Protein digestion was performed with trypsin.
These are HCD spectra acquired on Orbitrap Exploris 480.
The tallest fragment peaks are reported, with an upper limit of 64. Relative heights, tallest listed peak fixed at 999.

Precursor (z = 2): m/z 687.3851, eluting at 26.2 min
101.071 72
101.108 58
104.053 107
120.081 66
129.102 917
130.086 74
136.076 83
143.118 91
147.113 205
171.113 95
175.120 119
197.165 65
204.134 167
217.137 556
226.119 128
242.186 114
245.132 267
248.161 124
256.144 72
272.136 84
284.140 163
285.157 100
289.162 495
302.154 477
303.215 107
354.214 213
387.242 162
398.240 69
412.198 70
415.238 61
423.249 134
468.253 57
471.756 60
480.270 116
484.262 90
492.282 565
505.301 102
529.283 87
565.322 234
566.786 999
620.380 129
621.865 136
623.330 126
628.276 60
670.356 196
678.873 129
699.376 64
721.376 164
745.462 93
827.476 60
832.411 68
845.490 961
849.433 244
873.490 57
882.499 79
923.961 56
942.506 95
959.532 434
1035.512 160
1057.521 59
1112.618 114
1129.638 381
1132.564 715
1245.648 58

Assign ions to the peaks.
Imm-Q 101.07, Imm-K 101.11, Imm-M 104.05, Imm-F 120.08, y1-H2O 129.10, y1-NH3 130.09, LG-CO internal 143.12, y1 147.11, LG internal 171.11, a2 217.14, PQ internal 226.12, b2 245.13, y2 248.16, b3-H2O 284.14, GLN internal 285.16, b3 302.15, PQK internal 354.21, a4 387.24, LGLN internal 398.24, b4 415.24, y7 2+ 423.25, y8-NH3 2+ 471.76, y8 2+ 480.27, y4 492.28, b5 529.28, y10 2+ 565.32, y5 620.38, y11 2+ 621.87, precursor-NH3 2+ 678.87, y7-H2O 827.48, y7 845.49, y8-NH3 942.51, y8 959.53, y10-NH3 1112.62, y10 1129.64

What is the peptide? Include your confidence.
MLGLNPQKPFTK (confidence 0.99)